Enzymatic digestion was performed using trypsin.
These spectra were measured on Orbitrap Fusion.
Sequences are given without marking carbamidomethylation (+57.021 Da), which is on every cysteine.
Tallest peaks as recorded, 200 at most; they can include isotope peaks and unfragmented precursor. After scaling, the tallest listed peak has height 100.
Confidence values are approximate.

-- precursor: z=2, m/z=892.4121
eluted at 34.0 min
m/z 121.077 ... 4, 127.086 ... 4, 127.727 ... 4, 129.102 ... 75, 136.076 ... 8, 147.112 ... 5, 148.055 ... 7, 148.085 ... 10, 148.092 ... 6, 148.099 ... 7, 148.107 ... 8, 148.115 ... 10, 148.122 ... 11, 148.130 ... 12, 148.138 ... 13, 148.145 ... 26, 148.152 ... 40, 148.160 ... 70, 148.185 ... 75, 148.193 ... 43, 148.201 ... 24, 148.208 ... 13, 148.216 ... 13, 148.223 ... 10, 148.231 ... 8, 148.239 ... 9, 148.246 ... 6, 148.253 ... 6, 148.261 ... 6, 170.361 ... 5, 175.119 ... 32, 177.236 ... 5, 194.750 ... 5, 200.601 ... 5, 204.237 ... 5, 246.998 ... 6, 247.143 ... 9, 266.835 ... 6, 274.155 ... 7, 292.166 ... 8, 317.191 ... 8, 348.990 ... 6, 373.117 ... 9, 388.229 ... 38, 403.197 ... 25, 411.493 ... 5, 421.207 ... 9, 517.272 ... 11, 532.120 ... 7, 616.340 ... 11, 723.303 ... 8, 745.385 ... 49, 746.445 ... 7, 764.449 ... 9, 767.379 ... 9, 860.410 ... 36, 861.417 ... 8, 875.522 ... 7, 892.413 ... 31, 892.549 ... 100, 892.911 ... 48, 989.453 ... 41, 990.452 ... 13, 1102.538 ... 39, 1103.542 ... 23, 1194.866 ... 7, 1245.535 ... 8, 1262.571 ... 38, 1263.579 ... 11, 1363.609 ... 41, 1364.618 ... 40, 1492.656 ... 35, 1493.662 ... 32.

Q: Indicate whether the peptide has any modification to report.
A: No, nothing to report.

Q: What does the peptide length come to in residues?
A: 15 residues long.

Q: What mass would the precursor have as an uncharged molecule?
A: It is 1782.810 Da, since (m/z − 1.00728) × 2 gives that value.

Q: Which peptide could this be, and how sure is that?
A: KYETCLEDEVEAAAR [99%]

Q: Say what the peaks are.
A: 136.08 [imm(Y)]; 175.12 [y1]; 274.16 [b2-H2O]; 292.17 [b2]; 317.19 [y3]; 388.23 [y4]; 403.20 [b3-H2O]; 421.21 [b3]; 517.27 [y5]; 616.34 [y6]; 745.39 [y7]; 860.41 [y8]; 861.42 [y8 13C]; 892.41 [prec++]; 892.91 [prec++ 13C]; 989.45 [y9]; 990.45 [y9 13C]; 1102.54 [y10]; 1103.54 [y10 13C]; 1245.54 [y11-NH3]; 1262.57 [y11]; 1263.58 [y11 13C]; 1363.61 [y12]; 1364.62 [y12 13C]; 1492.66 [y13]; 1493.66 [y13 13C]

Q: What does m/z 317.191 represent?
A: m/z: 317.191 | Ion: y3 | Description: the last 3 residues (AAR), charge 1+

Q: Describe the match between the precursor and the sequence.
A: Since the calculated m/z is 892.4120, the error works out to +0.1 ppm.